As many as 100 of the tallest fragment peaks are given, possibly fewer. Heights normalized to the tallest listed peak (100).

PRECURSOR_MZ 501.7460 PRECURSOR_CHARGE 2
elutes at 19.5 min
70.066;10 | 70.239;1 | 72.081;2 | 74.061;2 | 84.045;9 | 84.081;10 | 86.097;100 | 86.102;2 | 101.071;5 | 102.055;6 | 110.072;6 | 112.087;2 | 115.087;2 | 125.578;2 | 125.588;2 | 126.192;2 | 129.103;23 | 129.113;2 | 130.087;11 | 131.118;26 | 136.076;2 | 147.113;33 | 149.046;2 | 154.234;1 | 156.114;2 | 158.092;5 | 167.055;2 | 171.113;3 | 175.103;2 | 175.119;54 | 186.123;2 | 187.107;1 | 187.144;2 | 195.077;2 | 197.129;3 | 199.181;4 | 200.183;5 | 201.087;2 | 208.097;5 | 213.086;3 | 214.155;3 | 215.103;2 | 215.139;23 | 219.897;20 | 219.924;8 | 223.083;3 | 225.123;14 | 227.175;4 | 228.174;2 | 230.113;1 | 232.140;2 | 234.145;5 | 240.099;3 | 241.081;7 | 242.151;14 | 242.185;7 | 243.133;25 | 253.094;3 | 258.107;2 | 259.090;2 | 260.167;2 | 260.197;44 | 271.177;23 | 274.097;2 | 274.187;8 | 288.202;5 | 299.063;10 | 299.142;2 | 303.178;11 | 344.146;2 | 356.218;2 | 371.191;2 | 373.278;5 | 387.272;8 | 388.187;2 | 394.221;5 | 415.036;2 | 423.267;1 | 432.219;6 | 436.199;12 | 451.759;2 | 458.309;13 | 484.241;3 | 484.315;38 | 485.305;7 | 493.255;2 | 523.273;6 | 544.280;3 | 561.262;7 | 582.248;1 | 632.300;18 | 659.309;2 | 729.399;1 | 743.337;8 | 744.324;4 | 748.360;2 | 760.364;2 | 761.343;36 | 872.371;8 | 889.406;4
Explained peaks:
175.12	y1
303.18	y2
432.22	y3
561.26	y4
632.30	y5
761.34	y6
889.41	y7
242.15	b2
371.19	b3
158.09	y1-NH3
743.34	y6-H2O
744.32	y6-NH3
872.37	y7-NH3
436.20	y7-H2O++
225.12	b2-NH3
214.16	a2
84.05	imm E-H2O
86.10	imm L/I
101.07	imm Q
102.06	imm E
112.09	imm R-NH3
129.11	imm R
Peptide candidates:
  LQEAEEQR 99%
PTMs: none | Theoretical neutral mass: 1001.4778 Da | Precursor error: -0.3 ppm | Share of listed intensity explained: 40% | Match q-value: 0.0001 | Source protein: Limpet, isoform K (Lmpt, Q7KUQ6) | Position in protein: 216-223 | Organism: Drosophila melanogaster

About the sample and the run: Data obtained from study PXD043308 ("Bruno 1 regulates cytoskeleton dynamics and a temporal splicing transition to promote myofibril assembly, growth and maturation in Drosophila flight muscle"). Origin (species): Drosophila melanogaster. Recorded for this sample: material: flight muscle. Digest: trypsin. Setup: Q Exactive HF, HCD.